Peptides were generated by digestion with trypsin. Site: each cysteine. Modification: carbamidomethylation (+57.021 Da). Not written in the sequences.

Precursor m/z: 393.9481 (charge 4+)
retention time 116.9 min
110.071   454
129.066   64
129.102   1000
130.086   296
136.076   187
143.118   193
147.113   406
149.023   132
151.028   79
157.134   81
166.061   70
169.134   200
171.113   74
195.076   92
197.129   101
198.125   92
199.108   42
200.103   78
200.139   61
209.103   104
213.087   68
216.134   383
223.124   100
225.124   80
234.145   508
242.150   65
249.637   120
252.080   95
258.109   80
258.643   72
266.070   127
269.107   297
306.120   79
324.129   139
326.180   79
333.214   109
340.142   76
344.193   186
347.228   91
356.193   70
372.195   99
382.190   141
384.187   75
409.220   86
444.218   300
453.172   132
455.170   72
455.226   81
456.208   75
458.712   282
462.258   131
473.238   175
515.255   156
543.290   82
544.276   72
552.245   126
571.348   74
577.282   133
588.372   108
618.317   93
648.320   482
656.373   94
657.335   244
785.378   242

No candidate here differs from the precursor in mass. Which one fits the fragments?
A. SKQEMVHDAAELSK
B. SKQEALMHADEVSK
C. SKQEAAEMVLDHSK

Answer: B

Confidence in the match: confident
Assigned peaks: 110.071 -> immonium H | 129.102 -> y1-18 | 130.086 -> y1-17 | 147.113 -> y1 | 198.125 -> b2-18 | 199.108 -> b2-17 | 209.103 -> int(HA) | 216.134 -> b2 | 234.145 -> y2 | 258.109 -> int(QE) | 269.107 -> int(MH) | 324.129 -> int(HAD) | 326.180 -> b3-18 | 333.214 -> y3 | 340.142 -> int(MHA) | 344.193 -> b3 | 382.190 -> int(LMH) | 384.187 -> y7-18^2 | 453.172 -> int(HADE) | 455.170 -> int(MHAD) | 455.226 -> b4-18 | 456.208 -> b4-17 | 458.712 -> y8^2 | 462.258 -> y4 | 473.238 -> b4 | 515.255 -> y9^2 | 544.276 -> b5 | 577.282 -> y5 | 648.320 -> y6 | 785.378 -> y7